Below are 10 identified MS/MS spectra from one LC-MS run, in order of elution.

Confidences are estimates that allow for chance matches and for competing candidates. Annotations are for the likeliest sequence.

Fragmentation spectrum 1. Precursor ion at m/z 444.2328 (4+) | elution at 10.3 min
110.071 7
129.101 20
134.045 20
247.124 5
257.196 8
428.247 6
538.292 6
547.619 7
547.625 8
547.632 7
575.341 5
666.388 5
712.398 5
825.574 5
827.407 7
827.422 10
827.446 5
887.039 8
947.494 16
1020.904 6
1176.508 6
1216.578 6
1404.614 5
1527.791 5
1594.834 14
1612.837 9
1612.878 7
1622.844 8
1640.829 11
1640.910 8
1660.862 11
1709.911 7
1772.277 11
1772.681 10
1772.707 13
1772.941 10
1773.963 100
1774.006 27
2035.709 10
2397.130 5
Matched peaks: 134.045: y1 | 247.124: y2 | 575.341: y5 | 712.398: y6 | 827.422: y7 | 1176.508: y10 | 1404.614: y12 | 947.494: b8 | 1527.791: b13 | 547.625: b14^3 | 1622.844: b14-H2O | 110.071: H immonium
First choice: LKKEVSM[Oxidation]DDHKLSLD
Assignment confidence: 95%
Precursor mass error: +2.4 ppm | Source protein: Sodium/potassium-transporting ATPase subunit alpha-1 (ATP1A1, P05023) | Observed mass: 1772.902 Da

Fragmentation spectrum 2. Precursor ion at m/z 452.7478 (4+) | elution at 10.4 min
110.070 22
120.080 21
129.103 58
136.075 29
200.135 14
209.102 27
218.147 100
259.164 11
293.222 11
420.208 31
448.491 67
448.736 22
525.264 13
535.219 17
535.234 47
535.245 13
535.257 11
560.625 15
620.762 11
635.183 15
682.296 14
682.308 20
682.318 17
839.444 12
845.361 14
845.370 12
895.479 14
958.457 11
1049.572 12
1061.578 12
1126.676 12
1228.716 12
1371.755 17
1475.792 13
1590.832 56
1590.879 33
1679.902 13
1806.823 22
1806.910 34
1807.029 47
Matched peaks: 218.147: y2 | 420.208: y4 | 535.234: y5 | 682.308: y6 | 845.370: y7 | 958.457: y8 | 1679.902: y15 | 560.625: y15^3 | 1126.676: b10 | 1475.792: b13 | 1590.832: b14 | 129.103: y1-H2O | 535.257: y9-NH3^2 | 1371.755: b12-NH3 | 448.491: parent-NH3^4 | 209.102: AH internal | 110.070: H immonium | 120.080: F immonium | 136.075: Y immonium
First choice: KAHSGKIKIYFDSDAK
Assignment confidence: 99%
Precursor mass error: -0.4 ppm | Source protein: Mucolipin-2 (MCOLN2, Q8IZK6) | Observed mass: 1806.962 Da

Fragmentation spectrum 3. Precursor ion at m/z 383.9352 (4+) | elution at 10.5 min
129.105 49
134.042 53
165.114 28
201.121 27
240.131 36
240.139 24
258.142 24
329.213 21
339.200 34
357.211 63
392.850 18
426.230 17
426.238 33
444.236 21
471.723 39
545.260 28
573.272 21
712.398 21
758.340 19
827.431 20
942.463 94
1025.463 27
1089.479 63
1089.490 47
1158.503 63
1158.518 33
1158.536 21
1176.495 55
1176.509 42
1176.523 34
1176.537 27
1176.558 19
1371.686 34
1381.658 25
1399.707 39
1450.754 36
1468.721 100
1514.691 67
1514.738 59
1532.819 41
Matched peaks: 712.398: y6 | 827.431: y7 | 942.463: y8 | 471.723: y8^2 | 1089.490: y9 | 1176.523: y10 | 392.850: y10^3 | 258.142: b2 | 357.211: b3 | 1399.707: b12 | 1158.503: y10-H2O | 240.131: b2-H2O | 339.200: b3-H2O | 426.238: b4-H2O | 573.272: b5-H2O | 1381.658: b12-H2O | 329.213: a3
First choice: KEVSM[Oxidation]DDHKLSLD
Assignment confidence: 95%
Precursor mass error: -4.6 ppm | Source protein: Sodium/potassium-transporting ATPase subunit alpha-1 (ATP1A1, P05023) | Observed mass: 1531.712 Da

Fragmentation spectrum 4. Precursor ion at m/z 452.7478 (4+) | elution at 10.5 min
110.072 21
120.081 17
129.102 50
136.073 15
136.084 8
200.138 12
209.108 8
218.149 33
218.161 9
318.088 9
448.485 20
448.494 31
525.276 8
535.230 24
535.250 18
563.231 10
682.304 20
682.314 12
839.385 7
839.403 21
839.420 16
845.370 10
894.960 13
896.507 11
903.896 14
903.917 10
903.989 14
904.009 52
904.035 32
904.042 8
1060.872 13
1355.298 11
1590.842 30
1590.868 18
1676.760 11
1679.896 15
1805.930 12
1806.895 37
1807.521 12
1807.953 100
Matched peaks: 218.149: y2 | 535.230: y5 | 682.304: y6 | 845.370: y7 | 1679.896: y15 | 200.138: b2 | 1590.842: b14 | 129.102: y1-H2O | 448.494: parent-NH3^4 | 110.072: H immonium | 120.081: F immonium | 136.073: Y immonium
First choice: KAHSGKIKIYFDSDAK
Assignment confidence: 90%
Precursor mass error: -0.4 ppm | Source protein: Mucolipin-2 (MCOLN2, Q8IZK6) | Observed mass: 1806.962 Da

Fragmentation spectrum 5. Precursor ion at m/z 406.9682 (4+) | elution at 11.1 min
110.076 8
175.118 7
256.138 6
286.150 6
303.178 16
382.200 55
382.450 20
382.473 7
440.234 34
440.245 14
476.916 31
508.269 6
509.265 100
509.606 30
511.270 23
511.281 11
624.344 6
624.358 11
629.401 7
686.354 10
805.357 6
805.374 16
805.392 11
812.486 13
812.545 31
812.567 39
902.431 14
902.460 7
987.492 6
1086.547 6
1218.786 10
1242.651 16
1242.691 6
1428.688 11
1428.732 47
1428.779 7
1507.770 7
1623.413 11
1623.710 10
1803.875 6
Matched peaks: 175.118: y1 | 303.178: y2 | 440.234: y3 | 511.270: y4 | 256.138: y4^2 | 624.358: y5 | 1242.651: y10 | 686.354: y11^2 | 1428.732: y12 | 476.916: y12^3 | 509.265: y13^3 | 382.200: y13^4 | 286.150: y2-NH3 | 1507.770: y13-H2O | 382.450: y13^4 M+1
First choice: VPGEIRGYELAHQR
Assignment confidence: 99%
Precursor mass error: -2.7 ppm | Observed mass: 1623.844 Da

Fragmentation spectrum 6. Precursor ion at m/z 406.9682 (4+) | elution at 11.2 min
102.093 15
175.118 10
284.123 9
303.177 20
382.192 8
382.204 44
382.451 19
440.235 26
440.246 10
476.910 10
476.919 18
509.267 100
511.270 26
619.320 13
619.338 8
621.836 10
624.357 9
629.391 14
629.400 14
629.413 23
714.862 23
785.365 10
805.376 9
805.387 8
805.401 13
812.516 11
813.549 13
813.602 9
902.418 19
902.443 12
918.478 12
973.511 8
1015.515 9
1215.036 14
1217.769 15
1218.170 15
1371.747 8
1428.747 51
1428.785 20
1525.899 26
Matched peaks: 175.118: y1 | 303.177: y2 | 440.235: y3 | 511.270: y4 | 624.357: y5 | 621.836: y10^2 | 1428.747: y12 | 714.862: y12^2 | 476.919: y12^3 | 509.267: y13^3 | 382.204: y13^4 | 284.123: PGE internal | 382.451: y13^4 M+1
First choice: VPGEIRGYELAHQR
Assignment confidence: 98%
Precursor mass error: -2.7 ppm | Observed mass: 1623.844 Da

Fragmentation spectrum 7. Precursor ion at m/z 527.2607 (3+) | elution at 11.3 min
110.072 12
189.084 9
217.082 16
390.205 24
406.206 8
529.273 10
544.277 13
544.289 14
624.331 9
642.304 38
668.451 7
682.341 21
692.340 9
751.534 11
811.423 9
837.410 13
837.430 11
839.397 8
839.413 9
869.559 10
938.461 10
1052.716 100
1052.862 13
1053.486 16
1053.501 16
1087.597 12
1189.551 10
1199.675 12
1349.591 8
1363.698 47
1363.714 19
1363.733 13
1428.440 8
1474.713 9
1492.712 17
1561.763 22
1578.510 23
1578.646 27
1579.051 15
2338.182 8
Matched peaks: 390.205: y3 | 642.304: y5 | 1363.698: y11 | 682.341: y11^2 | 1492.712: y12 | 217.082: b2 | 529.273: b5 | 692.340: b6 | 839.397: b7 | 938.461: b8 | 1053.501: b9 | 1474.713: y12-H2O | 189.084: a2 | 110.072: H immonium
First choice: SEGVRYFVDHNTR
Assignment confidence: 99%
Precursor mass error: +4.0 ppm | Source protein: NEDD4-like E3 ubiquitin-protein ligase WWP2 (WWP2, O00308) | Observed mass: 1578.760 Da

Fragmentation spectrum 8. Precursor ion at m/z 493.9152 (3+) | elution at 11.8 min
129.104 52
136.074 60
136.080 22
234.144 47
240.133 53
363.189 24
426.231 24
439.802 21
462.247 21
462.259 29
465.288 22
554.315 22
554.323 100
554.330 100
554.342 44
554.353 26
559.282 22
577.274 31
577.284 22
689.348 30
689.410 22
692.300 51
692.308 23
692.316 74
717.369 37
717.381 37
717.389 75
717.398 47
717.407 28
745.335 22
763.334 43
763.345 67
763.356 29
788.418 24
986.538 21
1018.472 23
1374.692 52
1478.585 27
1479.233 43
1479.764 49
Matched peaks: 234.144: y2 | 363.189: y3 | 462.259: y4 | 577.284: y5 | 692.308: y6 | 763.345: y7 | 554.330: b6 | 717.389: b7 | 788.418: b8 | 1018.472: b10 | 559.282: b11^2 | 1374.692: b13 | 745.335: y7-H2O | 465.288: b5-H2O | 426.231: PGLSA internal | 136.074: Y immonium
First choice: KPGLSAYADDVEKS
Assignment confidence: 99%
Precursor mass error: -1.0 ppm | Source protein: Ectonucleoside triphosphate diphosphohydrolase 6 (ENTPD6, O75354) | Observed mass: 1478.724 Da

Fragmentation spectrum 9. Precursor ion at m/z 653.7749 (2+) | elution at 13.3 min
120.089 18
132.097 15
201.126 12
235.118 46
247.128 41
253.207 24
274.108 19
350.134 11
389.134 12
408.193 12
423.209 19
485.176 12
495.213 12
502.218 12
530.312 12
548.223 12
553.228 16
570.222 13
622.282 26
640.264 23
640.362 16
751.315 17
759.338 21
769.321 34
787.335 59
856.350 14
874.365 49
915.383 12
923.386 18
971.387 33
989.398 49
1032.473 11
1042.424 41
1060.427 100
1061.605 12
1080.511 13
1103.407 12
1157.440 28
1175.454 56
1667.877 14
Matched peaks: 247.128: y2 | 235.118: b2 | 640.264: b7 | 787.335: b8 | 874.365: b9 | 989.398: b10 | 1060.427: b11 | 1175.454: b12 | 769.321: b8-H2O | 856.350: b9-H2O | 971.387: b10-H2O | 1042.424: b11-H2O | 1157.440: b12-H2O | 759.338: a8 | 350.134: FSD internal
First choice: HPSSSGSFSDADL
Assignment confidence: 99%
Precursor mass error: -9.2 ppm | Source protein: CD99 antigen (CD99, P14209) | Observed mass: 1305.535 Da

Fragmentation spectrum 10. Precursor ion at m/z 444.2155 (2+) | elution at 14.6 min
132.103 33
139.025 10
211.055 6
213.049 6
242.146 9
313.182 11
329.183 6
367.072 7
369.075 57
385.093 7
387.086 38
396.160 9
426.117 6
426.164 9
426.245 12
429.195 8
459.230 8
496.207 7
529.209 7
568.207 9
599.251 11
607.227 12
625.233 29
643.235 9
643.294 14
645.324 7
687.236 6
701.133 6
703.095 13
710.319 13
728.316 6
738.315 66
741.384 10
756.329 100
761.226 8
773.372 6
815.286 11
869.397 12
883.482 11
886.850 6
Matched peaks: 132.103: y1 | 645.324: y8 | 773.372: y10 | 529.209: b8 | 643.235: b10 | 756.329: b11 | 396.160: b7-H2O | 568.207: b9-H2O | 625.233: b10-H2O | 738.315: b11-H2O
First choice: GGGAGGGDGGIL
Assignment confidence: 90%
Precursor mass error: +2.2 ppm | Source protein: Keratin, type I cytoskeletal 9 (KRT9, P35527) | Observed mass: 886.416 Da

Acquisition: Taxon: Homo sapiens. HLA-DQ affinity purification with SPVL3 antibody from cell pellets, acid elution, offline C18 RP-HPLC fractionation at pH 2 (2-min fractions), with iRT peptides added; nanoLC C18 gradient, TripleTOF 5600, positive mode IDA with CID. Sample conditions: run type: fraction series; material: HLA-homozygous B lymphoblastoid cells; medium: RPMI with 15% fetal bovine serum and sodium pyruvate; extract: HLA-DQ-bound peptides (SPVL3 antibody affinity eluate); fraction: RP-HPLC fraction 18. The spectra come from peptides that were not subjected to protease digestion. The spectra were recorded on TripleTOF 5600.